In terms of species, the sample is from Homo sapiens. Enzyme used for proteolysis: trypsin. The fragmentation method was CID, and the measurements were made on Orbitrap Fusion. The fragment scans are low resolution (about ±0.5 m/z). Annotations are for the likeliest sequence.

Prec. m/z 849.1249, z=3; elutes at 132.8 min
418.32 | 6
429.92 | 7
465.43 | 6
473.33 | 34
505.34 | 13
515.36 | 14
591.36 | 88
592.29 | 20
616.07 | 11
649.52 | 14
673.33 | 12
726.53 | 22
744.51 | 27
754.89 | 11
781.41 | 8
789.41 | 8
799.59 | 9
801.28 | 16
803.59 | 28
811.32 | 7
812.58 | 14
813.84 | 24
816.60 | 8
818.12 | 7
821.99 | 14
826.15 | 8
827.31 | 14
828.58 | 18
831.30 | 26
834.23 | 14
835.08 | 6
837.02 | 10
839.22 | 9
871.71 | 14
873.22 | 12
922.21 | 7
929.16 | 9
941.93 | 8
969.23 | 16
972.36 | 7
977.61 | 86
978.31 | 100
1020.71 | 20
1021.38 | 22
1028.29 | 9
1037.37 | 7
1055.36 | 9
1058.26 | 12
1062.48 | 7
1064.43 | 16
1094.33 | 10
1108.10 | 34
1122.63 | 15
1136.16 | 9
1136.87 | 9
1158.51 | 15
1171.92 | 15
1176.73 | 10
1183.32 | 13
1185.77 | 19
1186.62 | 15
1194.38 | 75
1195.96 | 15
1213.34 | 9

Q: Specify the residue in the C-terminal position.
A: R, arginine.

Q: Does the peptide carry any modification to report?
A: Yes - a TMT 6/10/11-plex tag on the N-terminus.

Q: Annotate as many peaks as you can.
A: 978.31: b18++, 591.36: y5, 1108.10: y22++, 473.33: y13+++, 803.59: y7, 744.51: y14++, 1021.38: y20++, 592.29: y5 13C, 969.23: b18-H2O++, 801.28: b6, 1064.43: y21++, 649.52: b12-H2O++, 505.34: b3, 873.22: y17++, 673.33: b5, 616.07: y11++, 1136.87: b21++, 429.92: b7++, 972.36: y19++, 465.43: b8++, 418.32: b2

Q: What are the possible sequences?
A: [TMT6plex]-TSSPAQGAEASVSALRPDLGFVR (almost certain, 99%)

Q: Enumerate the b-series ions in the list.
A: b2, b3, b5, b6, b7, b8, b18 and b21.

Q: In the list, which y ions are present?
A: y5, y7, y11, y13, y14, y17, y19, y20, y21 and y22.

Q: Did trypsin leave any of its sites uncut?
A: It has none.